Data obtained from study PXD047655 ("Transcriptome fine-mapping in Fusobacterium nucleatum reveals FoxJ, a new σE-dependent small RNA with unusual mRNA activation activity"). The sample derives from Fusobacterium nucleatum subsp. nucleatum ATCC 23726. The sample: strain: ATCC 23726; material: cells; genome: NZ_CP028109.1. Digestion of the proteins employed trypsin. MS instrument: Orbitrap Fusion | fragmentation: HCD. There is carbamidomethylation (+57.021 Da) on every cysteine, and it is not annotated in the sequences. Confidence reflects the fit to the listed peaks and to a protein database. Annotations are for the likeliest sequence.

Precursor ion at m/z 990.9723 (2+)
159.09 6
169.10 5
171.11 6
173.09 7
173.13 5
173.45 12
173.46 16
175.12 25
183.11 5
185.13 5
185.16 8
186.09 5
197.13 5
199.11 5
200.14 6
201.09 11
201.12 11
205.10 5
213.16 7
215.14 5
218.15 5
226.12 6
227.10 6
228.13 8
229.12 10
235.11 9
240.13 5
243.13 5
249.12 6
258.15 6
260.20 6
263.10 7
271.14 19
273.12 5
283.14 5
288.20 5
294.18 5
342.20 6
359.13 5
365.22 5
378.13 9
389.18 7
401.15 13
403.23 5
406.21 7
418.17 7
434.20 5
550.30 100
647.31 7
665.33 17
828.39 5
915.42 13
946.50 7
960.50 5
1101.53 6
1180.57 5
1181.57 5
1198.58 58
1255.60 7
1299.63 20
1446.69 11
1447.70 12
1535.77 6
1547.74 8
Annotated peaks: {"175.12": "y1", "403.23": "y3", "550.30": "y4", "665.33": "y5", "828.39": "y6", "915.42": "y7", "1101.53": "y9", "1198.58": "y10", "1299.63": "y11", "1446.69": "y12", "1547.74": "y13", "271.14": "b3", "434.20": "b4", "273.12": "y2-NH3", "647.31": "y5-H2O", "1180.57": "y10-H2O", "406.21": "a4", "171.11": "int. TP-CO", "199.11": "int. TP", "201.12": "int. LD-CO", "229.12": "int. LD", "235.11": "int. N[Deamidated]F-CO", "249.12": "int. TF", "263.10": "int. N[Deamidated]F", "1181.57": "y10-H2O iso1", "1447.70": "y12 iso1"}
Rank 1: VGNYTFTPSVSYN[Deamidated]FLDR
How sure: 0.99
Mods: deamidation on N13; Elemental formula: C91H129N21O29; Theoretical neutral mass: 1979.9265 Da; Error: +1.8 ppm; Bond coverage: 12 of 16; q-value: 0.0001